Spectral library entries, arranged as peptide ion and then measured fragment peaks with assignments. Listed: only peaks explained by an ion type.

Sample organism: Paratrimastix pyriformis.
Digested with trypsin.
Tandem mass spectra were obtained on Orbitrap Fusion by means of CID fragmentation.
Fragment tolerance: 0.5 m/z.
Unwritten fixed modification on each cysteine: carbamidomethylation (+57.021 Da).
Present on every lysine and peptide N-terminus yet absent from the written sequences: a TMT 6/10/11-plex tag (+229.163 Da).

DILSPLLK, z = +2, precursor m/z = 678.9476
Masse 345.28 Int. 50 <b1>
Masse 376.30 Int. 40 <y1>
Masse 377.10 Int. 3 <y1 iso1>
Masse 430.28 Int. 15 <a2>
Masse 458.29 Int. 45 <b2>
Masse 471.36 Int. 4 <y2-H2O>
Masse 489.38 Int. 22 <y2>
Masse 490.43 Int. 2 <y2 iso1>
Masse 543.38 Int. 9 <a3>
Masse 553.38 Int. 2 <b3-H2O>
Masse 571.33 Int. 73 <b3>
Masse 572.40 Int. 5 <b3 iso1>
Masse 602.42 Int. 5 <y3>
Masse 630.38 Int. 9 <a4>
Masse 640.43 Int. 16 <b4-H2O>
Masse 658.38 Int. 79 <b4>
Masse 669.97 Int. 33 <p-H2O^2>
Masse 699.43 Int. 100 <y4>
Masse 768.58 Int. 4 <y5-H2O>
Masse 786.64 Int. 82 <y5>
Masse 868.53 Int. 20 <b6>
Masse 899.75 Int. 55 <y6>
Masse 981.83 Int. 24 <b7>
Masse 1012.85 Int. 25 <y7>
Match probability: 99%

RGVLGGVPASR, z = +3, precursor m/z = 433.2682
Masse 158.10 Int. 14 <y1-NH3>
Masse 175.18 Int. 34 <y1>
Masse 215.76 Int. 44 <y4^2>
Masse 262.19 Int. 8 <y2>
Masse 328.25 Int. 13 <b4^2>
Masse 333.27 Int. 15 <y3>
Masse 385.35 Int. 64 <b6^2>
Masse 427.29 Int. 100 <p-H2O^3>
Masse 430.29 Int. 8 <y4>
Masse 483.42 Int. 21 <b8^2>
Masse 518.91 Int. 73 <b9^2>
Masse 525.30 Int. 24 <b3-NH3>
Masse 542.39 Int. 4 <b3>
Masse 562.23 Int. 76 <b10^2>
Masse 643.33 Int. 27 <y7>
Masse 644.18 Int. 5 <y7 iso1>
Masse 756.41 Int. 5 <y8>
Masse 769.38 Int. 24 <b6>
Masse 868.59 Int. 16 <b7>
Match probability: 99%

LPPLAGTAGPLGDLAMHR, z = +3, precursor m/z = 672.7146
Masse 312.18 Int. 10 <y2>
Masse 315.37 Int. 5 <a1>
Masse 343.32 Int. 30 <b1>
Masse 426.21 Int. 6 <y3-NH3>
Masse 440.38 Int. 31 <b2>
Masse 443.30 Int. 15 <y3>
Masse 444.36 Int. 6 <y3 iso1>
Masse 495.41 Int. 21 <b9-H2O^2>
Masse 504.31 Int. 24 <b9^2>
Masse 505.45 Int. 100 <y9^2>
Masse 514.23 Int. 16 <y4>
Masse 515.37 Int. 6 <y4 iso1>
Masse 533.94 Int. 67 <y10^2>
Masse 552.87 Int. 12 <b10^2>
Masse 569.59 Int. 29 <y11^2>
Masse 627.38 Int. 22 <y5>
Masse 628.51 Int. 5 <y5 iso1>
Masse 648.51 Int. 21 <y13^2>
Masse 650.45 Int. 45 <b4>
Masse 651.44 Int. 18 <b4 iso1>
Masse 666.90 Int. 14 <p-H2O^3>
Masse 721.54 Int. 27 <b5>
Masse 742.30 Int. 19 <y6>
Masse 743.37 Int. 11 <y6 iso1>
Masse 751.95 Int. 7 <b14^2>
Masse 778.44 Int. 18 <b6 or b15-H2O^2>
Masse 787.71 Int. 5 <b15^2>
Masse 799.29 Int. 48 <y7>
Masse 879.57 Int. 15 <b7>
Masse 880.59 Int. 9 <b7 iso1>
Masse 912.49 Int. 9 <y8>
Masse 913.42 Int. 5 <y8 iso1>
Masse 950.60 Int. 32 <b8>
Masse 951.62 Int. 20 <b8 iso1>
Masse 989.69 Int. 6 <b9-H2O>
Masse 1007.67 Int. 30 <b9>
Masse 1009.65 Int. 53 <y9>
Masse 1010.83 Int. 37 <y9 iso1>
Masse 1066.59 Int. 43 <y10>
Masse 1067.57 Int. 36 <y10 iso1>
Masse 1137.70 Int. 9 <y11>
Masse 1138.74 Int. 8 <y11 iso1>
Match probability: 99%

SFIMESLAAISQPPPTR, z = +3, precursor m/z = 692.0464
Masse 470.27 Int. 2 <y4>
Masse 555.03 Int. 28 <b8^2>
Masse 567.37 Int. 100 <y5>
Masse 568.37 Int. 26 <y5 iso1>
Masse 577.27 Int. 4 <b3>
Masse 590.56 Int. 65 <b9^2>
Masse 647.14 Int. 89 <b10^2>
Masse 681.46 Int. 9 <b11-H2O^2>
Masse 754.66 Int. 13 <b12^2>
Masse 782.43 Int. 3 <y7>
Masse 803.09 Int. 5 <b13^2>
Masse 895.46 Int. 3 <y8>
Masse 1108.67 Int. 3 <b8>
Masse 1179.69 Int. 5 <b9>
Match probability: 99%

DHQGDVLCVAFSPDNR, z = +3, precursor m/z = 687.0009
Masse 289.15 Int. 7 <y2>
Masse 391.61 Int. 12 <b5^2>
Masse 441.20 Int. 17 <b6^2>
Masse 482.18 Int. 2 <b2>
Masse 497.71 Int. 19 <b7^2>
Masse 501.22 Int. 29 <y4>
Masse 502.08 Int. 1 <y4 iso1>
Masse 577.74 Int. 40 <b8^2>
Masse 588.24 Int. 38 <y5>
Masse 627.29 Int. 54 <b9^2>
Masse 653.91 Int. 5 <b10-H2O^2>
Masse 662.86 Int. 100 <b10^2>
Masse 735.25 Int. 43 <y6>
Masse 770.93 Int. 13 <b12-H2O^2>
Masse 779.87 Int. 25 <b12^2>
Masse 788.32 Int. 2 <y7-H2O>
Masse 806.38 Int. 39 <y7>
Masse 881.38 Int. 6 <b6>
Masse 905.47 Int. 17 <y8>
Masse 906.65 Int. 4 <y8 iso1>
Masse 994.68 Int. 8 <b7>
Masse 1065.51 Int. 12 <y9>
Masse 1066.37 Int. 2 <y9 iso1>
Match probability: 99%

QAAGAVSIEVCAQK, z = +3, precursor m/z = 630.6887
Masse 330.24 Int. 6 <a1>
Masse 368.35 Int. 13 <y4^2>
Masse 376.29 Int. 66 <y1>
Masse 377.29 Int. 10 <y1 iso1>
Masse 398.79 Int. 16 <b7-H2O^2>
Masse 417.83 Int. 15 <y5^2>
Masse 429.28 Int. 5 <b2>
Masse 455.28 Int. 37 <b8-H2O^2>
Masse 464.34 Int. 16 <b8^2>
Masse 486.33 Int. 4 <y2-H2O>
Masse 504.35 Int. 72 <y2>
Masse 505.31 Int. 6 <y2 iso1>
Masse 528.89 Int. 91 <b9^2>
Masse 538.95 Int. 5 <y7^2>
Masse 558.40 Int. 10 <y3-NH3>
Masse 575.37 Int. 44 <y3>
Masse 576.37 Int. 7 <y3 iso1>
Masse 578.32 Int. 100 <b10^2>
Masse 600.37 Int. 9 <a5>
Masse 658.29 Int. 19 <b11^2 or y10-H2O^2>
Masse 693.80 Int. 22 <b12^2>
Masse 717.41 Int. 5 <y4-H2O>
Masse 718.40 Int. 8 <y4-NH3>
Masse 727.38 Int. 30 <b6>
Masse 728.47 Int. 4 <b6 iso1>
Masse 735.54 Int. 62 <y4>
Masse 749.06 Int. 40 <b13-H2O^2>
Masse 814.45 Int. 12 <b7>
Masse 834.49 Int. 17 <y5>
Masse 835.68 Int. 3 <y5 iso1>
Masse 909.54 Int. 4 <b8-H2O>
Masse 927.52 Int. 14 <b8>
Masse 963.68 Int. 11 <y6>
Masse 1056.73 Int. 20 <b9>
Masse 1155.76 Int. 15 <b10>
Match probability: 99%